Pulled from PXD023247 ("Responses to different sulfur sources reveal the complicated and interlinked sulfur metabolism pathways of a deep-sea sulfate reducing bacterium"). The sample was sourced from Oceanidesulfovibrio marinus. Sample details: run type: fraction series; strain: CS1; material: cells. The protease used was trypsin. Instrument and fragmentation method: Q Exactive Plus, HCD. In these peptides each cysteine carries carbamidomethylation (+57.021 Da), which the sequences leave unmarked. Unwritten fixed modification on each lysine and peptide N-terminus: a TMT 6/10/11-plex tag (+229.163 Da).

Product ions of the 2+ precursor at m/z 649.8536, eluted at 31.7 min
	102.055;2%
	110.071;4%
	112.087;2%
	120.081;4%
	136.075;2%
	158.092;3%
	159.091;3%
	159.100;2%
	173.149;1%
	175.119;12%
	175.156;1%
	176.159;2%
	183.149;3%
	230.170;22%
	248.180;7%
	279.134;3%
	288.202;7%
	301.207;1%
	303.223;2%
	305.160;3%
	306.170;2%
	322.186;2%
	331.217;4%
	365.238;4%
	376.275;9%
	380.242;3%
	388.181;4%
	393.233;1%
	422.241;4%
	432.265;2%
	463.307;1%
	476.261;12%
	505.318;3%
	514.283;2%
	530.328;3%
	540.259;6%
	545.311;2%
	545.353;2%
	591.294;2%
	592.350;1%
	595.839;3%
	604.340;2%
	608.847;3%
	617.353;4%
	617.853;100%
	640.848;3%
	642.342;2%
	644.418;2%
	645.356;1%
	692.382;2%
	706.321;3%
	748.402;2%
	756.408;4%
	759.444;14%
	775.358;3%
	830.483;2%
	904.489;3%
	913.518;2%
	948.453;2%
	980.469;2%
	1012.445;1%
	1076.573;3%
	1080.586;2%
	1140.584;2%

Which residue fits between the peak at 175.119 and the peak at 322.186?
The step is 147.067; phenylalanine (F) has residue mass 147.068 and matches it.

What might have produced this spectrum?
  TTLVDAM[+15.9949]FR (high, 99%)

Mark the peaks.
{"precursor-CH4SO++": 617.853, "cleaved tag": 230.170, "b5+": 759.444, "y1+": 175.119, "y4-CH4SO+": 476.261, "y4+": 540.259, "b1+": 331.217, "immonium F": 120.081, "y2-NH3+": 305.160, "precursor-H2O++": 640.848, "y1-NH3+": 158.092, "y8-CH4SO+": 904.489, "b6+": 830.483, "b3+": 545.353, "b2+": 432.265, "b7-CH4SO+": 913.518, "b4+": 644.418, "y2+": 322.186, "a1+": 303.223, "immonium R-NH3": 112.087}

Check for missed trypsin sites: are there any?
Count: 0.

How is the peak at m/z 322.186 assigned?
The peak at m/z 322.186 comes from y2+, that is, the last 2 residues (FR), charge 1+.

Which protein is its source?
Large ribosomal subunit assembly factor BipA (typA, A0A6P1ZH34), residues 20 to 28.